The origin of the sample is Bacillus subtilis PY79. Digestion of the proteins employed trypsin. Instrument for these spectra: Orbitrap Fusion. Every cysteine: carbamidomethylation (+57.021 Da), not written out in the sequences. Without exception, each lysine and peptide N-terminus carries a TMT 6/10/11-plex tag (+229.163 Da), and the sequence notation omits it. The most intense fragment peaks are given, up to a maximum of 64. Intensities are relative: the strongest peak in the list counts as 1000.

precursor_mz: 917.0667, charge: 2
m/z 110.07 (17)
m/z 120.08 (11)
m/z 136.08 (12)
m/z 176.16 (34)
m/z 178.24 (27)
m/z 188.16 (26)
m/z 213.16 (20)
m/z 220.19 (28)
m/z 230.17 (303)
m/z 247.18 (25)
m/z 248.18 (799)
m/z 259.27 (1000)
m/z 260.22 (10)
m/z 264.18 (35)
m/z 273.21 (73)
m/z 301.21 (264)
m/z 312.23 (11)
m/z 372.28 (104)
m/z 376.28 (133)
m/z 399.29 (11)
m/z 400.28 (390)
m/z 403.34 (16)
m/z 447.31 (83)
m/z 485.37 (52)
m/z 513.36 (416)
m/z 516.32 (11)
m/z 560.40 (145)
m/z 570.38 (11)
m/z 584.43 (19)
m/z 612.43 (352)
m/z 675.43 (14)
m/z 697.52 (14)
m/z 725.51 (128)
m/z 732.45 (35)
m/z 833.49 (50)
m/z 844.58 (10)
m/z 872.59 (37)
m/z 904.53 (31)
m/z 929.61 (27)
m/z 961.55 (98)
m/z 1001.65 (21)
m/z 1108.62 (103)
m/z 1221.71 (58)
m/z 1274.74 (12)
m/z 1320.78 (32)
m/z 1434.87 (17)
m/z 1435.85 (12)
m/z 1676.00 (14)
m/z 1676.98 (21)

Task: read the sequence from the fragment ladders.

Precursor record: m/z 917.0667 | charge 2+ | neutral mass 1832.119 Da.

y series read C-terminus first; origin at water plus a proton (19.018):
y1 376.28: +357.26 = K(+229.16)
y2 447.31: +71.03 = A
y3 560.40: +113.09 = L/I
y4 675.43: +115.03 = D
y5 732.45: +57.02 = G
y6 833.49: +101.04 = T
y7 904.53: +71.04 = A
y8 961.55: +57.02 = G
y9 1108.62: +147.07 = F
y10 1221.71: +113.09 = L/I
y11 1320.78: +99.07 = V
Final y -> MH+: 512.35 = a gap of unknown composition

The b series is read from the N-terminus and starts from a proton (1.007):
b1 301.21: +300.20 = A with the terminal +229.16
b2 400.28: +99.07 = V
b3 513.36: +113.08 = L/I
b4 612.43: +99.07 = V
b5 725.51: +113.08 = L/I
b6 872.59: +147.08 = F
b7 929.61: +57.02 = G

The matched peptide is AVIVIFGATGDLAK, calculated mass 1832.118 Da. Note that the steps do not separate L from I.

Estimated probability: 99%
Marked peaks:
b3 513.36
b2 400.28
b4 612.43
cleaved tag 230.17
b1 301.21
y3 560.40
y1 376.28
b5 725.51
a2 372.28
y9 1108.62
y8 961.55
y2 447.31
a1 273.21
y10 1221.71
a3 485.37
y6 833.49
b6 872.59
y5 732.45
y11 1320.78
y7 904.53
b7 929.61
internal VI 213.16
a4 584.43
y4 675.43
a5 697.52
Imm-F 120.08
internal VIV 312.23